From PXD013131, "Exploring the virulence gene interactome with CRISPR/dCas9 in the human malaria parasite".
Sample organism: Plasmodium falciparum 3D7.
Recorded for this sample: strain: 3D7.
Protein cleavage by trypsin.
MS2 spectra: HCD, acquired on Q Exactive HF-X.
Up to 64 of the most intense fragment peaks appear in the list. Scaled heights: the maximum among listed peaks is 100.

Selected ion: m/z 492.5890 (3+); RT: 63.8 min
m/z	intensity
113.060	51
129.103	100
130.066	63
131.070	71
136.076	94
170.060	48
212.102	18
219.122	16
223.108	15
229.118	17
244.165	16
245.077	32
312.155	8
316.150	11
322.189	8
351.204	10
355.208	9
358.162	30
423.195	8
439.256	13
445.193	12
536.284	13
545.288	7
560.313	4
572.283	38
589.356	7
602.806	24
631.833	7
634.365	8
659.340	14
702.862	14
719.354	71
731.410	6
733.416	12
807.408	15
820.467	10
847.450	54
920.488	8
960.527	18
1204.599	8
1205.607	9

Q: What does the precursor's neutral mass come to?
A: Take the m/z, subtract 1.00728, multiply what remains by 3, and you get 1474.745 Da.

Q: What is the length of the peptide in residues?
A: 12 residues in total.

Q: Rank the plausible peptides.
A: ASLDEIKFSYFR - high

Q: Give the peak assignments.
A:
- 136.08: imm Y
- 244.17: a3
- 316.15: int SLD
- 322.19: y2
- 358.16: int LDE
- 445.19: int SLDE
- 536.28: y8-H2O^2
- 545.29: y8^2
- 572.28: y4
- 602.81: y9^2
- 659.34: y10^2
- 702.86: y11^2
- 719.35: y5
- 847.45: y6
- 960.53: y7
- 1204.60: y9
- 1205.61: y9+i

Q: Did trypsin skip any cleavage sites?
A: 1, C-terminal to K7.

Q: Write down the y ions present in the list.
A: y2, y4, y5, y6, y7, y8, y9, y10 and y11.